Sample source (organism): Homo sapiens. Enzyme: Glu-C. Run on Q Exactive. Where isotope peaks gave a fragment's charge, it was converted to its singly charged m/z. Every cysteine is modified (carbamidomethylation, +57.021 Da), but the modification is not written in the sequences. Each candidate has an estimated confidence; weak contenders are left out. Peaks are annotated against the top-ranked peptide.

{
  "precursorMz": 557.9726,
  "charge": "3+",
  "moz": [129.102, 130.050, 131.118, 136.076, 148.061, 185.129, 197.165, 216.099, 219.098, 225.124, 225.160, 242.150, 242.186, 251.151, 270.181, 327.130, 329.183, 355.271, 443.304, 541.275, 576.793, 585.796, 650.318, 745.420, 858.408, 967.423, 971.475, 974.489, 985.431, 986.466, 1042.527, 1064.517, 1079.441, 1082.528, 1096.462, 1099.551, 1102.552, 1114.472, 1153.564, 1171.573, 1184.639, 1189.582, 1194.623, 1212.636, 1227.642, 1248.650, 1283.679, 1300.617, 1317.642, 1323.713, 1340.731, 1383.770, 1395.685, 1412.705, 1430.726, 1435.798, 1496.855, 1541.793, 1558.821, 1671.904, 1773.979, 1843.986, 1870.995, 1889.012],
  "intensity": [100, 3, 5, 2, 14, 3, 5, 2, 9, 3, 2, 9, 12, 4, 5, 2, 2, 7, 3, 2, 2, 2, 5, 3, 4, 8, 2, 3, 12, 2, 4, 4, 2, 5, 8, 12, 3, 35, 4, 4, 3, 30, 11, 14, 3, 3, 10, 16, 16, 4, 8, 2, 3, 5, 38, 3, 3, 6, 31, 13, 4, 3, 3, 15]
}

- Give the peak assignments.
  148.061: y1 +E; 219.098: y2 +A; 745.420: y6; 974.489: y8 +ND; 1102.552: y9 +Q; 1189.582: y10 +S; 1317.642: y11 +Q; 1430.726: y12 +I; 1558.821: y13 +K; 242.186: b2 +LK; 355.271: b3 +I; 1212.636: b10; 1340.731: b11 +K; 130.050: y1-H2O; 1171.573: y10-H2O; 1300.617: y11-NH3; 650.318: y11-H2O++; 1412.705: y12-H2O; 1541.793: y13-NH3; 225.160: b2-NH3; 1194.623: b10-H2O; 1323.713: b11-NH3; 1435.798: b12-H2O; 1184.639: a10; 1671.904: parent; 185.129: int LA; 216.099: int QS; 242.150: int IQ; 329.183: int IQS

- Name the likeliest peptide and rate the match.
  1) LKIQSQNDREKLAE: 99%

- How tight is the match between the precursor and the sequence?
  Taking 557.9723 as the calculated m/z, the error equals +0.5 ppm.

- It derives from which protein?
  Leucine--tRNA ligase, cytoplasmic (LARS1, Q9P2J5), residues 449 to 462.

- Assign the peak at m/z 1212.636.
  Assignment for m/z 1212.636: b10, i.e. the first 10 residues (LKIQSQNDRE), charge 1+.